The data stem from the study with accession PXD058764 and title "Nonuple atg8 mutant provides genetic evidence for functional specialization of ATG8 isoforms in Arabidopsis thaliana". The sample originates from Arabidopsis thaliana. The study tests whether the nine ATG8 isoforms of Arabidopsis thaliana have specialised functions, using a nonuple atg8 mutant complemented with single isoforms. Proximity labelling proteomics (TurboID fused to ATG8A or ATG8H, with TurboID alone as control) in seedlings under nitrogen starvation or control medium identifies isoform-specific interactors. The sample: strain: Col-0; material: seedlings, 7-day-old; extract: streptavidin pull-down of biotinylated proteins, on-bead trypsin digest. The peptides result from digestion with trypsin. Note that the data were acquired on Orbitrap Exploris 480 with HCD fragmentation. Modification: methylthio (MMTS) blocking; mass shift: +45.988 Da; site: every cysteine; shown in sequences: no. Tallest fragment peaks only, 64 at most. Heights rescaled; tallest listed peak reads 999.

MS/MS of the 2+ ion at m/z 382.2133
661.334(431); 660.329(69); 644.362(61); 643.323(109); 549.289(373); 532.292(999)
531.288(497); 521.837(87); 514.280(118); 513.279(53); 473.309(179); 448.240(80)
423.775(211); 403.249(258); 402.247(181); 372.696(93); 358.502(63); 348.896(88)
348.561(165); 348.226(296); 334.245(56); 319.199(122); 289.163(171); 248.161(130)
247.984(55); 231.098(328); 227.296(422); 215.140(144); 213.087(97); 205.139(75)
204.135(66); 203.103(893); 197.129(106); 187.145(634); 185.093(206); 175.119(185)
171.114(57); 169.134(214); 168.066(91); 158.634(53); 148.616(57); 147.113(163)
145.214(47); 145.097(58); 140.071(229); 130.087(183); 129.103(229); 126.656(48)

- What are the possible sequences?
  TLTEATK
P(correct): 0.98

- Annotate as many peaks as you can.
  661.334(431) n/a; 660.329(69) n/a; 644.362(61) y6-H2O; 643.323(109) n/a; 549.289(373) y5; 532.292(999) n/a
531.288(497) n/a; 521.837(87) n/a; 514.280(118) n/a; 513.279(53) n/a; 473.309(179) n/a; 448.240(80) y4
423.775(211) n/a; 403.249(258) n/a; 402.247(181) n/a; 372.696(93) n/a; 358.502(63) n/a; 348.896(88) n/a
348.561(165) n/a; 348.226(296) n/a; 334.245(56) n/a; 319.199(122) y3; 289.163(171) n/a; 248.161(130) y2
247.984(55) n/a; 231.098(328) n/a; 227.296(422) n/a; 215.140(144) b2; 213.087(97) n/a; 205.139(75) n/a
204.135(66) n/a; 203.103(893) n/a; 197.129(106) b2-H2O; 187.145(634) a2; 185.093(206) n/a; 175.119(185) n/a
171.114(57) n/a; 169.134(214) n/a; 168.066(91) n/a; 158.634(53) n/a; 148.616(57) n/a; 147.113(163) y1
145.214(47) n/a; 145.097(58) n/a; 140.071(229) n/a; 130.087(183) y1-NH3; 129.103(229) y1-H2O; 126.656(48) n/a

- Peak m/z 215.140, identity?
  Identity of m/z 215.140: b2 - the first 2 residues (TL), charge 1+.